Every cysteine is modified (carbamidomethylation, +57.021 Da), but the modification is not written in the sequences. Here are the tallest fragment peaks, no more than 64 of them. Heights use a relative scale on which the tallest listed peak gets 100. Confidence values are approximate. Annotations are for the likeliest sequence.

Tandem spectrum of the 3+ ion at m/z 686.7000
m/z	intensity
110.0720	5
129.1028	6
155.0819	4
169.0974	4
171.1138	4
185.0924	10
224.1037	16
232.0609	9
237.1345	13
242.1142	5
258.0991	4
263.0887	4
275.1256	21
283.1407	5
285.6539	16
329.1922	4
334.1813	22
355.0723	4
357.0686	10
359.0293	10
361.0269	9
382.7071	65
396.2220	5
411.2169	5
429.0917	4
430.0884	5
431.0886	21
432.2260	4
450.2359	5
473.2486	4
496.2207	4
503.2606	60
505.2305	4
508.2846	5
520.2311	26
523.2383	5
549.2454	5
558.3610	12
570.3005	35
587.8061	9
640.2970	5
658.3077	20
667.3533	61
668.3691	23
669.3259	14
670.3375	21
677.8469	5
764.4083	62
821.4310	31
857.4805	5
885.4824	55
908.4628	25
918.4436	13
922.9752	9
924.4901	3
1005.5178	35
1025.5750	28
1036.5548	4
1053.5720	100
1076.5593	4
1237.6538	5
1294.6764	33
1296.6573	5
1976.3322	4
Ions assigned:
473.25  y5
570.30  y6
285.65  y6^2+
667.35  y7
334.18  y7^2+
764.41  y8
382.71  y8^2+
821.43  y9
411.22  y9^2+
908.46  y10
1005.52  y11
503.26  y11^2+
1076.56  y12
885.48  b9
1053.57  b11
1237.65  b13
1294.68  b14
1036.55  b11-NH3
1025.58  a11
155.08  int GP
169.10  int AP
185.09  int PS
224.10  int PSG-H2O
242.11  int PSG
Candidate peptides: {"LTTIRGDGAPAPSGPPPPGSGR": "90%"}
Modifications: none; Formula: C88H144N28O29; Error: +6.2 ppm; Backbone bonds with an ion: 9 of 21; Neutral mass: 2057.078 Da; Residues whose order the peaks leave open: L1-A9, P18-R22

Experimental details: The sample derives from Homo sapiens. Dissociation method: HCD.